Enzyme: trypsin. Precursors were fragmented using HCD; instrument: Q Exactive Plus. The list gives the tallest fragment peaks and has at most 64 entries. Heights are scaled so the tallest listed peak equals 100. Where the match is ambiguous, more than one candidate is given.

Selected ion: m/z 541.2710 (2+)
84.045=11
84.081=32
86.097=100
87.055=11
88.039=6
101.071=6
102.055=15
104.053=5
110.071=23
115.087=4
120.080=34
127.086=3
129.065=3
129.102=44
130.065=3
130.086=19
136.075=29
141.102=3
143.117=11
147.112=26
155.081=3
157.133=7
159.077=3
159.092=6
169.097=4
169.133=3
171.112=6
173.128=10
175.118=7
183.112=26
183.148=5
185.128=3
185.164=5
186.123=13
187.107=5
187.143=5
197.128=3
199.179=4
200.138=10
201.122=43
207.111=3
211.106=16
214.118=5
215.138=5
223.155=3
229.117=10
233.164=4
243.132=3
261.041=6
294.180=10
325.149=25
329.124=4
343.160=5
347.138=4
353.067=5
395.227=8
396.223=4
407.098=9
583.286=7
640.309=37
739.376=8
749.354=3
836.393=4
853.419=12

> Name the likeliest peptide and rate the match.
EVNVGGMTFK (very high, 99%)

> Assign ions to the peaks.
147.112 y1; 294.180 y2; 395.227 y3; 583.286 y5; 640.309 y6; 739.376 y7; 853.419 y8; 229.117 b2; 343.160 b3; 129.102 y1-H2O; 130.086 y1-NH3; 836.393 y8-NH3; 211.106 b2-H2O; 325.149 b3-H2O; 102.055 a1; 201.122 a2; 214.118 internal-VGG; 347.138 internal-GGMT; 84.045 imm. E-H2O; 84.081 imm. K-NH3; 87.055 imm. N; 104.053 imm. M; 120.080 imm. F

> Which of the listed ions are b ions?
b2 and b3.

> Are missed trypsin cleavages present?
No.